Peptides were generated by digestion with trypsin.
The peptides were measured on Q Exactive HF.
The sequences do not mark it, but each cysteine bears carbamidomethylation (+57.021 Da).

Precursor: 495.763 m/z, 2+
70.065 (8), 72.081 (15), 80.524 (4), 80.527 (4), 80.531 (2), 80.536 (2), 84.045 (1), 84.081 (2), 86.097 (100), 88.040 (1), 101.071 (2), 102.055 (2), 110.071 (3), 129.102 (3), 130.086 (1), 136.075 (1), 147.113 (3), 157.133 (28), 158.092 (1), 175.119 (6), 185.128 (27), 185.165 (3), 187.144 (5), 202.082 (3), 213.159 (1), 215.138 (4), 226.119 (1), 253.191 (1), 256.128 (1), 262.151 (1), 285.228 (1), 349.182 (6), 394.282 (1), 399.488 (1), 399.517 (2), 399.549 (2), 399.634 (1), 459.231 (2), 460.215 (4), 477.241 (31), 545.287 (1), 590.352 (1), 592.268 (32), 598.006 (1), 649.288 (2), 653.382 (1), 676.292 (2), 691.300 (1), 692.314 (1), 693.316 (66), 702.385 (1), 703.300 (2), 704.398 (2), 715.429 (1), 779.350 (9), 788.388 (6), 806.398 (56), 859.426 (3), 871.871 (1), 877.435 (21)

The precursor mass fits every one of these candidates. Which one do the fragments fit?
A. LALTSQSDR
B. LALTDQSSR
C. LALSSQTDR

Candidate B.

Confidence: 0.99
Ions assigned:
84.05	Imm-Q-17
86.10	Imm-L/I
88.04	Imm-D
101.07	Imm-Q
157.13	a2
158.09	y1-17
175.12	y1
185.13	b2
187.14	LT-28 internal
215.14	LT internal
262.15	y2
349.18	y3
459.23	y4-18
460.22	y4-17
477.24	y4
592.27	y5
676.29	y6-17
693.32	y6
788.39	y7-18
806.40	y7
859.43	y8-18
877.44	y8